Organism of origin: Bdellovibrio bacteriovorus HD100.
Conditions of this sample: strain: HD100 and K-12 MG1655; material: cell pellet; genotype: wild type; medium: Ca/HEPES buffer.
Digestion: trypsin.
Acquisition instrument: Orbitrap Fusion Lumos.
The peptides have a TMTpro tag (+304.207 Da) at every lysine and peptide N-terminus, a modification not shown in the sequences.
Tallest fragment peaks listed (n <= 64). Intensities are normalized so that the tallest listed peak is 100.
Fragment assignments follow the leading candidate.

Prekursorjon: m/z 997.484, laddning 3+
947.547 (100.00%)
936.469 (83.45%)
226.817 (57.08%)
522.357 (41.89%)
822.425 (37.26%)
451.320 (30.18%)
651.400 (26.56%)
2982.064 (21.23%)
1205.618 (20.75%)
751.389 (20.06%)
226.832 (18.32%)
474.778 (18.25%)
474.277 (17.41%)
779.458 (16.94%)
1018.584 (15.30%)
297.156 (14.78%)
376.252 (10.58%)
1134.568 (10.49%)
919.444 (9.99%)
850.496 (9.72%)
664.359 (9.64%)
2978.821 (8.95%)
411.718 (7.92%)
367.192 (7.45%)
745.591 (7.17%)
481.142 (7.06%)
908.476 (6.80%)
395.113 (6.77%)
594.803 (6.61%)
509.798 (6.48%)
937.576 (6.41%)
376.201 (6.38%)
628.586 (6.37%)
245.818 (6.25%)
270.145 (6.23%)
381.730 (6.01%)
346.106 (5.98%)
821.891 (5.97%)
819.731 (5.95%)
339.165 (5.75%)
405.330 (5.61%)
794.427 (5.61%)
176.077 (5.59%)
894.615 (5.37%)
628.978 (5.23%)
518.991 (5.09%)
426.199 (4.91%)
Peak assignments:
451.320 y1+ +K
522.357 y2+ +A
651.400 y3+ +E
779.458 y4+ +Q
850.496 y5+ +A
947.547 y6+ +P
474.277 y6++
1018.584 y7+ +A
509.798 y7++
376.252 b1+ +A
664.359 b4+ +SSN
751.389 b5+ +S
822.425 b6+ +A
936.469 b7+ +N
1134.568 b9+ +PT
1205.618 b10+ +A
919.444 b7-NH3+
794.427 a6+
908.476 a7+
270.145 internal PTA
297.156 internal PAQ
426.199 internal PAQE
481.142 internal SMM(ox)D
474.778 y6++ isotope
Proposed peptides: {"ASSNSANPTASESMM(ox)DAAPAQEAK": "50%", "ASSNSANPTASESM(ox)MDAAPAQEAK": "45%"}
The site of the modification is ambiguous.
Source protein: Ribonucleoside-diphosphate reductase (nrdA, Q6MLM3); Protein's organism: Bdellovibrio bacteriovorus; Neutral mass: 2989.430 Da